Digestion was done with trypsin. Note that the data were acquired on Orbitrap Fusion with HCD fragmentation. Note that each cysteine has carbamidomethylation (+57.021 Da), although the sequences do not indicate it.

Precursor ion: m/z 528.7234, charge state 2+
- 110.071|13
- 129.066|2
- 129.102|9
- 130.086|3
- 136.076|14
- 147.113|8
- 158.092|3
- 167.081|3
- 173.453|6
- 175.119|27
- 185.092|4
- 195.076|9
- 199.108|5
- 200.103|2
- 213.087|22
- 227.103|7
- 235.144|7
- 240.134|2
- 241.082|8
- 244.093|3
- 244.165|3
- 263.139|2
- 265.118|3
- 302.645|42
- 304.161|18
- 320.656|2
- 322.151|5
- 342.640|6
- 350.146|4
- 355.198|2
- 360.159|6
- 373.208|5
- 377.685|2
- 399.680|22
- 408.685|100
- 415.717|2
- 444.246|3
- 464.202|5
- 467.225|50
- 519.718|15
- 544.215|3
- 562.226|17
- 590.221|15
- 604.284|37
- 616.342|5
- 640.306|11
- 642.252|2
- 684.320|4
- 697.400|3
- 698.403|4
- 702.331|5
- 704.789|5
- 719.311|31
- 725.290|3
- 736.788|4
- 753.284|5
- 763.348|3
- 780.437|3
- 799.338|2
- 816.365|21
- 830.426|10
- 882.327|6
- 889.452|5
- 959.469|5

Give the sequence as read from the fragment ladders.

Precursor neutral mass is 1055.432 Da (m/z 528.7234, charge state 2+).

y series read C-terminus first; origin at water plus a proton (19.018):
y1 175.119: +156.101 = R
y2 304.161: +129.042 = E
y3 467.225: +163.064 = Y
y4 604.284: +137.059 = H
y5 719.311: +115.027 = D
y6 816.365: +97.054 = P
Remainder from the last y ion to MH+: 240.07 = residues not identified by this step

b ladder, read from the N-terminal end, beginning with a proton (1.007):
b ion 241.082: +240.075 = residues not identified by this step
b ion 590.221: +349.139 = a gap that fits W + Y (order open)
b ion 753.284: +163.063 = Y
b ion 882.327: +129.043 = E
From: last b ion; to: whole peptide (MH+ - H2O); difference: 156.10 = R

These singly charged ions give only part of the sequence: (240.075 Da)PDHYER.

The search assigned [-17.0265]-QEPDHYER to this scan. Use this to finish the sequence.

240.075 = [-17.0265]-QE (calculated 240.075)
Peptide mass: 1055.431 Da (calculated).

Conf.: 99%
Matched peaks: 110.07 (immonium H); 136.08 (immonium Y); 158.09 (y1-NH3); 175.12 (y1); 199.11 (internal EP-CO); 213.09 (a2); 227.10 (internal EP); 241.08 (b2); 302.65 (y4 2+); 304.16 (y2); 350.15 (internal PDH); 360.16 (y5 2+); 399.68 (y6-H2O 2+); 408.69 (y6 2+); 464.20 (y7-H2O 2+); 467.23 (y3); 519.72 (precursor-H2O 2+); 562.23 (a5); 590.22 (b5); 604.28 (y4); 642.25 (internal PDHYE); 719.31 (y5); 725.29 (a6); 753.28 (b6); 799.34 (y6-NH3); 816.37 (y6); 882.33 (b7)